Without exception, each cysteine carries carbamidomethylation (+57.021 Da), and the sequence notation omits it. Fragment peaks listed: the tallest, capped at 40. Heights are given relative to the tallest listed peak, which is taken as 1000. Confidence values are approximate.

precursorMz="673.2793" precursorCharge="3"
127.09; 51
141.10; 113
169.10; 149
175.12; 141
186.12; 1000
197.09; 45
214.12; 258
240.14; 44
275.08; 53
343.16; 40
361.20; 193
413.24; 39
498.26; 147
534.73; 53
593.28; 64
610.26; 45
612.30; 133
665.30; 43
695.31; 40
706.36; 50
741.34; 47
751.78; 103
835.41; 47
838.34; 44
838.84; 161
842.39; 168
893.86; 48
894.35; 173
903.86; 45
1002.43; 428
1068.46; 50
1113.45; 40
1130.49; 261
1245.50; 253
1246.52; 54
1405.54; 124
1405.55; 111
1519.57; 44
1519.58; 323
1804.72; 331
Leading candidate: NVEGVNCDQCTENHWR
Posterior probability: 99%
Lower-ranked matches: none found
Elemental formula: C80H120N28O30S2; Calculated mass: 2016.8167 Da; Error: -0.3 ppm; Explained intensity: 78%; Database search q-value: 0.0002; Protein match: Laminin subunit beta-2 (LOC113508286, A0A7E5X3R8); Position in protein: 1063-1078; Observed mass: 2016.816 Da; Order not fixed by the main ion series: N1-V2, G4-V5
Fragment assignments: 175.12: y1; 186.12: a2; 197.09: b2-NH3; 214.12: b2; 275.08: NC internal; 343.16: b3; 361.20: y2; 498.26: y3; 612.30: y4; 741.34: y5; 751.78: y11-NH3 2+; 838.34: y13 2+; 842.39: y6; 893.86: y14-H2O 2+; 894.35: y14-NH3 2+; 1002.43: y7; 1113.45: y8-NH3; 1130.49: y8; 1245.50: y9; 1405.54: y10; 1519.58: y11; 1804.72: y14

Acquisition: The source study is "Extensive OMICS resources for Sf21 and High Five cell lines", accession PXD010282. Species in the dataset: Spodoptera frugiperda and Trichoplusia ni. Proteins were proteolysed with trypsin. Where isotope peaks gave a fragment's charge, it was converted to its singly charged m/z.